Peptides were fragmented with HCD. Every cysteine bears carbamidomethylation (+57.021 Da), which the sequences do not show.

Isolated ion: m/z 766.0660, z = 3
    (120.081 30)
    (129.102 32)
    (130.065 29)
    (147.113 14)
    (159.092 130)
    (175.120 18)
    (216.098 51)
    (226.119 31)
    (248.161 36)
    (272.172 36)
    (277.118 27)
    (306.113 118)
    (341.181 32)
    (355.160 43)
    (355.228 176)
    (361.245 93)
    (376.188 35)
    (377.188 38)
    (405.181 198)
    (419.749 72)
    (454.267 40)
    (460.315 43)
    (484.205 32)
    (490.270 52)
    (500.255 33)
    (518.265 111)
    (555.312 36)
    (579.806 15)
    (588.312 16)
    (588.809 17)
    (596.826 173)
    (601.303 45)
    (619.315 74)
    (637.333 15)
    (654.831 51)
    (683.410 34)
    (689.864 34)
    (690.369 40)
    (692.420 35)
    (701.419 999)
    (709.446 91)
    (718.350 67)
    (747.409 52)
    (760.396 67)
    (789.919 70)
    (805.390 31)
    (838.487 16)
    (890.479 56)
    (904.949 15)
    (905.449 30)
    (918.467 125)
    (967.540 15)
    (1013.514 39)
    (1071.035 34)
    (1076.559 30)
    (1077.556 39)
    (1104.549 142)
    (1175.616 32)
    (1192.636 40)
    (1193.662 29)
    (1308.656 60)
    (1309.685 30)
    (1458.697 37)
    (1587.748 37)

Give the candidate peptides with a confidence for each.
LAFRDDSIWPQEEPAIRPR
Reliability: 99%

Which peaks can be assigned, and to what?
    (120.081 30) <imm F>
    (129.102 32) <?>
    (130.065 29) <?>
    (147.113 14) <?>
    (159.092 130) <imm W>
    (175.120 18) <y1>
    (216.098 51) <?>
    (226.119 31) <?>
    (248.161 36) <?>
    (272.172 36) <y2>
    (277.118 27) <?>
    (306.113 118) <?>
    (341.181 32) <?>
    (355.160 43) <internal PQE>
    (355.228 176) <y6^2>
    (361.245 93) <?>
    (376.188 35) <?>
    (377.188 38) <?>
    (405.181 198) <?>
    (419.749 72) <y7^2>
    (454.267 40) <?>
    (460.315 43) <?>
    (484.205 32) <internal PQEE>
    (490.270 52) <?>
    (500.255 33) <?>
    (518.265 111) <?>
    (555.312 36) <?>
    (579.806 15) <?>
    (588.312 16) <y10-NH3^2>
    (588.809 17) <y10-NH3^2 isotope>
    (596.826 173) <y10^2>
    (601.303 45) <b10^2>
    (619.315 74) <?>
    (637.333 15) <?>
    (654.831 51) <?>
    (683.410 34) <?>
    (689.864 34) <y11^2>
    (690.369 40) <y11^2 isotope>
    (692.420 35) <y6-NH3>
    (701.419 999) <?>
    (709.446 91) <y6>
    (718.350 67) <b6>
    (747.409 52) <?>
    (760.396 67) <precursor-NH3^3>
    (789.919 70) <y13^2>
    (805.390 31) <b7>
    (838.487 16) <y7>
    (890.479 56) <?>
    (904.949 15) <y15^2>
    (905.449 30) <y15^2 isotope>
    (918.467 125) <b8>
    (967.540 15) <y8>
    (1013.514 39) <?>
    (1071.035 34) <?>
    (1076.559 30) <a9>
    (1077.556 39) <a9 isotope>
    (1104.549 142) <b9>
    (1175.616 32) <y10-NH3>
    (1192.636 40) <y10>
    (1193.662 29) <?>
    (1308.656 60) <?>
    (1309.685 30) <?>
    (1458.697 37) <b12>
    (1587.748 37) <b13>

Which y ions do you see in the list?
y1, y2, y6, y7, y8, y10, y11, y13 and y15.